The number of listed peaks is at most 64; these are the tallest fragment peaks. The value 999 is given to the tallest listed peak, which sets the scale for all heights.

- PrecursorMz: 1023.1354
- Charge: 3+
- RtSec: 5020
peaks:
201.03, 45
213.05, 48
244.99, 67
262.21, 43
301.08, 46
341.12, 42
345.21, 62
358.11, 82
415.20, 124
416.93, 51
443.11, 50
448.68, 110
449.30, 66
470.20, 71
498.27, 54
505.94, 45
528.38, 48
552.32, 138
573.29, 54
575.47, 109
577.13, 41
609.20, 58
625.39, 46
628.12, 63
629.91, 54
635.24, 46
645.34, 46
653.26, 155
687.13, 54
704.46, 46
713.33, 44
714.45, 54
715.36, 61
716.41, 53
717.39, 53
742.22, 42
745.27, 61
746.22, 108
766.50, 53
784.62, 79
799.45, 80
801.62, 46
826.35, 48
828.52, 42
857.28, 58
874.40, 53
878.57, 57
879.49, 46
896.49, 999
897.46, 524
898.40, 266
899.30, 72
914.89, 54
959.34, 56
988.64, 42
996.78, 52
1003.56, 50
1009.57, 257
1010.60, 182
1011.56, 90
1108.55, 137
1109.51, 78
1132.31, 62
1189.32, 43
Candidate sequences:
* EAGEEENDEEGGWGLEDLVLPPELDTPK, probability 90%
Chemical formula: C132H199N31O53
Annotation:
345.21: y3
573.29: y5
799.45: y7
896.49: y8
448.68: y8²⁺
1009.57: y9
1108.55: y10
201.03: b2
645.34: b6
874.40: b8
1132.31: b10
745.27: b14²⁺
498.27: b5-H2O
742.22: b7-NH3
914.89: b17-H2O²⁺
897.46: y8+i
1010.60: y9+i
1109.51: y10+i

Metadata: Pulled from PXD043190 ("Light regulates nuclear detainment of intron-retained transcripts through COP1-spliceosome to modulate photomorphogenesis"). The biological source of the sample is Arabidopsis thaliana. Conditions of this sample: genotype: DCS6 overexpression (YFP tag); treatment: immunoprecipitation bait DCS6 (YFP tag). The protease used was trypsin. Which instrument and fragmentation? Orbitrap Fusion and HCD. Expect fragment mass errors of up to 0.5 m/z.